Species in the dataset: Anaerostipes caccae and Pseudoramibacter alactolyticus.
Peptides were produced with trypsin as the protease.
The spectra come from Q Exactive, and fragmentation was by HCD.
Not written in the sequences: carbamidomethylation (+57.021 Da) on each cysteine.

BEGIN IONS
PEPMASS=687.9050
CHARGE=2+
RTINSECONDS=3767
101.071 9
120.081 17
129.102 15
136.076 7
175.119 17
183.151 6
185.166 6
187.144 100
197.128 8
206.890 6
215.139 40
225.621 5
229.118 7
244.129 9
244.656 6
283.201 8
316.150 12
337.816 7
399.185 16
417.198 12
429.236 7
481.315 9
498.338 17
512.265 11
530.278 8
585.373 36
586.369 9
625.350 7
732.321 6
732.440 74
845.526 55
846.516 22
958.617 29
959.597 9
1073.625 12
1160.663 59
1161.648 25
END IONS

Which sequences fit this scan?
TLSDLLFSPLIR
Match confidence: 0.99

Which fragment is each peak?
imm(F)	120.081
y1	175.119
a2	187.144
b2-H2O	197.128
b2	215.139
DL internal	229.118
LSD internal	316.150
b4-H2O	399.185
b4	417.198
LSDL internal	429.236
y4-NH3	481.315
y4	498.338
b5-H2O	512.265
b5	530.278
y5	585.373
b6-H2O	625.350
y6	732.440
y7	845.526
y8	958.617
y9	1073.625
y10	1160.663

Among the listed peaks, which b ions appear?
b2, b4 and b5.